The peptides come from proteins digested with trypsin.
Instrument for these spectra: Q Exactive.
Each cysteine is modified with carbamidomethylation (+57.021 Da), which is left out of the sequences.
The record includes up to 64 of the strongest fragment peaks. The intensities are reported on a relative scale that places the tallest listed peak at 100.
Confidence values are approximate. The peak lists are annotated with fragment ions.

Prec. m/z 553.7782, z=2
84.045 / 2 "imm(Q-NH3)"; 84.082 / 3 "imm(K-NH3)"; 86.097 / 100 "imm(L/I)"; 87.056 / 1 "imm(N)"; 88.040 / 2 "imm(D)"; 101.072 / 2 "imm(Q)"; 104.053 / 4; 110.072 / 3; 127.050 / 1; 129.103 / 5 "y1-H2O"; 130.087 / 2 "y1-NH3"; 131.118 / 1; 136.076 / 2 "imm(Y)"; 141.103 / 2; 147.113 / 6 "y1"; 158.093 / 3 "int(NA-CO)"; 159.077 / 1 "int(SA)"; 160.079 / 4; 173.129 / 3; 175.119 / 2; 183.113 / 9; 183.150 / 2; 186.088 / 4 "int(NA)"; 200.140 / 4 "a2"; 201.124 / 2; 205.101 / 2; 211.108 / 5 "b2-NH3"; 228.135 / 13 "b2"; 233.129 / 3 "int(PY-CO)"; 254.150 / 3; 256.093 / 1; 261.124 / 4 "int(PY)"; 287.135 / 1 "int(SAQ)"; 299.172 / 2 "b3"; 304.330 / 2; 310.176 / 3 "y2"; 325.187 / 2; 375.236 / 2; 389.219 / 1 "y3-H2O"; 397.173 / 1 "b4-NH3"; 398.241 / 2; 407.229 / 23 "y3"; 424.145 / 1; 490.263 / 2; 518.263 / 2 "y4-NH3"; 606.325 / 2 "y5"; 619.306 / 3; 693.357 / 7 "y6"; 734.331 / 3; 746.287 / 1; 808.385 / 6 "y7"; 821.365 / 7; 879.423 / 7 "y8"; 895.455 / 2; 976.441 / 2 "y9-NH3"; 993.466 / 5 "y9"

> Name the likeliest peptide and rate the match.
- INADSAQPYK [confident]
Apparently also in the isolation window: GDISDEDVTR/2 at m/z 553.75, with y1 175.119, y3 375.236, y4 490.263, y5 619.306, y6 734.331, y7 821.365